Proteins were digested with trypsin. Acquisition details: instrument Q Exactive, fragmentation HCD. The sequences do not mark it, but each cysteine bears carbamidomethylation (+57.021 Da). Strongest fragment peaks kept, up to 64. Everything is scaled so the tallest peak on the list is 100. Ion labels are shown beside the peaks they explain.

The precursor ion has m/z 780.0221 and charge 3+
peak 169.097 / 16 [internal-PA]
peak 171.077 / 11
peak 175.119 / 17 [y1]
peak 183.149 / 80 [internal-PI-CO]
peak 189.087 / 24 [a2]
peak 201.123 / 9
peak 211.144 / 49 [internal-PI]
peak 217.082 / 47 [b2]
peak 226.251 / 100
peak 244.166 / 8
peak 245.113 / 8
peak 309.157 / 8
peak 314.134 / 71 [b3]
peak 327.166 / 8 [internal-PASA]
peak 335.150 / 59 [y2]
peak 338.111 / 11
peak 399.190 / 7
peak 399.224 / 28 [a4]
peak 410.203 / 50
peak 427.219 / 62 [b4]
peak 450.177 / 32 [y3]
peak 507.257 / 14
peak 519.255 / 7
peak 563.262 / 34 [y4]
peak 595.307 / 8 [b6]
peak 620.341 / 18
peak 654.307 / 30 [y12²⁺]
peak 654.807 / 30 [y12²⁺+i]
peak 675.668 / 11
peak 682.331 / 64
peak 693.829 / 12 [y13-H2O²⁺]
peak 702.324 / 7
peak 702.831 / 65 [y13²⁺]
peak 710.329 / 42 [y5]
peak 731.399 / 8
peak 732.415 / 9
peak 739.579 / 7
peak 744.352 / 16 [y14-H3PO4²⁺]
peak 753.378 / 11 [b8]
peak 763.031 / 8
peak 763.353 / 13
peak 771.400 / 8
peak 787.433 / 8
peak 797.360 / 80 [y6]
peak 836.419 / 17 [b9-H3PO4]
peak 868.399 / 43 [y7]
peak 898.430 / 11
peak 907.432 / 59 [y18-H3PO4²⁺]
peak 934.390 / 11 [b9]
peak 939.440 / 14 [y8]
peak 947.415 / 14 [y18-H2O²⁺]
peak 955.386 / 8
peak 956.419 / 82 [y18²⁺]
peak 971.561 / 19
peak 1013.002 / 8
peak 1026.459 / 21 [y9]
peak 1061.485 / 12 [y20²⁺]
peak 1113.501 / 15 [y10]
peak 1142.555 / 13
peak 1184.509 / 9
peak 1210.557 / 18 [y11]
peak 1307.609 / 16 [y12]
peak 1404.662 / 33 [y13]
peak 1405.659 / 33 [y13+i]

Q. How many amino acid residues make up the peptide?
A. Residues: 22.

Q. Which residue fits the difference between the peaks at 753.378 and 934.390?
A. The spacing comes out at 181.012. That corresponds to threonine (T) with phosphorylation, residue mass 181.014.

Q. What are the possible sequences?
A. {"SEPIPASAT(+79.97)PPPSSAASFLDCR": "95%"}

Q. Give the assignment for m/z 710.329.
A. At m/z 710.329 the ion is y5, which denotes the last 5 residues (FLDCR), charge 1+.

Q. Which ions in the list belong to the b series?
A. b2, b3, b4, b6, b8 and b9.

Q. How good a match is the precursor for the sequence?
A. Using the theoretical m/z of 780.0189, one obtains an error of +4.1 ppm.

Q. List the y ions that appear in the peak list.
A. y1, y2, y3, y4, y5, y6, y7, y8, y9, y10, y11, y12, y13, y18 and y20.